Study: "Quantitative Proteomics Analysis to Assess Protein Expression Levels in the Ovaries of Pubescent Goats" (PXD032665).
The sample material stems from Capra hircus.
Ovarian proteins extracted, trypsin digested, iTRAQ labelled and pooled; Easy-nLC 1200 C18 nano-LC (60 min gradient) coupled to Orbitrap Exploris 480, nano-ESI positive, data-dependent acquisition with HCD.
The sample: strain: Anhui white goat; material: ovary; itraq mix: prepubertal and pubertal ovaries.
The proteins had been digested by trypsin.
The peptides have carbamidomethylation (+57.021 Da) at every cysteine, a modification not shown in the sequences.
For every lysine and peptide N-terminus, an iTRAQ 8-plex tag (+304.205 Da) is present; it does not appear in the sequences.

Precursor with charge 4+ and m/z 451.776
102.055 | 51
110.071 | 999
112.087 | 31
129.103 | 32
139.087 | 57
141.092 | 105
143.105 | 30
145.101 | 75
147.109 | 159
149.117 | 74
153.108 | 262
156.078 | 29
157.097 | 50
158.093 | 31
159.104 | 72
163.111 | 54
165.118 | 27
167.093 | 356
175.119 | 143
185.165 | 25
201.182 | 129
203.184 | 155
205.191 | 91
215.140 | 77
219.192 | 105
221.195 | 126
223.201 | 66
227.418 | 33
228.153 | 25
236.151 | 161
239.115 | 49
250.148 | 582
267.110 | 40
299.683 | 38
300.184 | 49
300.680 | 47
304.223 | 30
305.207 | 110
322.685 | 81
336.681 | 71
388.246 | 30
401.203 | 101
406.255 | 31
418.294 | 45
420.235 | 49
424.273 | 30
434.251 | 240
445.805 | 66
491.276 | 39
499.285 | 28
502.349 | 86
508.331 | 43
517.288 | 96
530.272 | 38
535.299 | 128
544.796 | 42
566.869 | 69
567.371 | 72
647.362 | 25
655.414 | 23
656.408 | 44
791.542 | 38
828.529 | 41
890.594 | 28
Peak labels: y1 = 175.119, y4 = 791.542, y5 = 890.594, y5++ = 445.805, y6++ = 502.349, y7++ = 566.869, b1 = 434.251, b2 = 535.299, b3++ = 336.681, b4++ = 401.203, y1-NH3 = 158.093, b2-H2O = 517.288, a1 = 406.255, immonium E = 102.055, immonium H = 110.071, immonium R-NH3 = 112.087, y7++ isotope = 567.371
Interpretation: ETHEIVALKR - near certain
Monoisotopic mass: 1803.0828 Da
Matched intensity: 37%
Neutral mass: 1803.075 Da
Stretches of unproven order: A7-K9